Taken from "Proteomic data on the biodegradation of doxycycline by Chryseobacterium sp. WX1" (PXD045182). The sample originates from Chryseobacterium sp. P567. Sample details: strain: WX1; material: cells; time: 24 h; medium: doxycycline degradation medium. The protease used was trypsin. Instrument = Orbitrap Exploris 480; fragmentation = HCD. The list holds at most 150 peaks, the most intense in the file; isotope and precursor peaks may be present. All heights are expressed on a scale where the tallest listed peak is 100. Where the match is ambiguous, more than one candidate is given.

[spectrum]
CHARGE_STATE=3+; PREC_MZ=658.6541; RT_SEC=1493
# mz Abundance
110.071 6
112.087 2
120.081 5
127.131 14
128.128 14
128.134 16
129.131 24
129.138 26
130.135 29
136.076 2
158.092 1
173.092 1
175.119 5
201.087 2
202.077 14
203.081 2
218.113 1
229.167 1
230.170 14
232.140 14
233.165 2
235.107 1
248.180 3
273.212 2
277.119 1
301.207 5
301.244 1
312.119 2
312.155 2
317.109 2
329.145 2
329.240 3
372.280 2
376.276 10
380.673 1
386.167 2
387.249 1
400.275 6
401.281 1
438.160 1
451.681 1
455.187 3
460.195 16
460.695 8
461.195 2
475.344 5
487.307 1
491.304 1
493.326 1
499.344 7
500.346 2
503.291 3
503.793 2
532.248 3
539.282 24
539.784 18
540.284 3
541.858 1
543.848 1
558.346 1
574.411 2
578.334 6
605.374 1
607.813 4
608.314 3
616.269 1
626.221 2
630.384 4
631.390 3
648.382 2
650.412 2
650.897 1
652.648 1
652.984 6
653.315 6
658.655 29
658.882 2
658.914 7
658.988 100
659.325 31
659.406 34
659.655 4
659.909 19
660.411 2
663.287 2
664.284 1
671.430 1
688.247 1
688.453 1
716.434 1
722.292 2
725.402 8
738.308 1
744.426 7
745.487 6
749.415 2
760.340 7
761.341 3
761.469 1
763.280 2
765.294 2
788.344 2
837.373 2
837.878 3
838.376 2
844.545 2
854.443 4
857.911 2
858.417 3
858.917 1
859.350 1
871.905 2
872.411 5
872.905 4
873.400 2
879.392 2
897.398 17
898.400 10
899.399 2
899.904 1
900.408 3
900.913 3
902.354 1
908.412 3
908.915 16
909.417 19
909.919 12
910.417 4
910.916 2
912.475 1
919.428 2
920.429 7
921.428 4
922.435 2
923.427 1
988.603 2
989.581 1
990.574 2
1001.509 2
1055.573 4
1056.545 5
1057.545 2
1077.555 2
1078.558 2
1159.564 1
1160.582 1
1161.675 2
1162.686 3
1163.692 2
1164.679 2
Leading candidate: [TMT6plex]-AVVMNPVDHPMGGGEGR + a sodium ion in place of a proton (+21.982 Da) (site open)
Estimated confidence: fairly high
Measured neutral mass: 1972.940 Da
Ion assignments: 130.14: reporter, 658.66: prec^3, 129.14: reporter, 129.13: reporter, 897.40: y9, 128.13: reporter, 232.14: y2, 127.13: reporter, 128.13: reporter, 230.17: intact tag, 898.40: y9 isotope, 760.34: y8, 499.34: b3, 744.43: b5, 652.98: prec-NH3^3, 110.07: H immonium, 653.32: prec-NH3^3 isotope, 400.28: b2, 301.21: b1, 175.12: y1, 630.38: b4, 607.81: b9^2, 532.25: y6, 761.34: y8 isotope, 837.88: y16^2 isotope, 631.39: b4 isotope, 608.31: b9^2 isotope, 273.21: a1, 1077.56: b8, 1078.56: b8 isotope, 899.40: y9 2nd isotope, 112.09: R-NH3 immonium, 372.28: a2, 871.91: b15^2, 663.29: y7, 879.39: y9-H2O, 838.38: y16^2 2nd isotope, 837.37: y16^2, 500.35: b3 isotope, 652.65: prec-H2O^3, 738.31: y14^2, 158.09: y1-NH3, 716.43: a5, 380.67: y8^2, 401.28: b2 isotope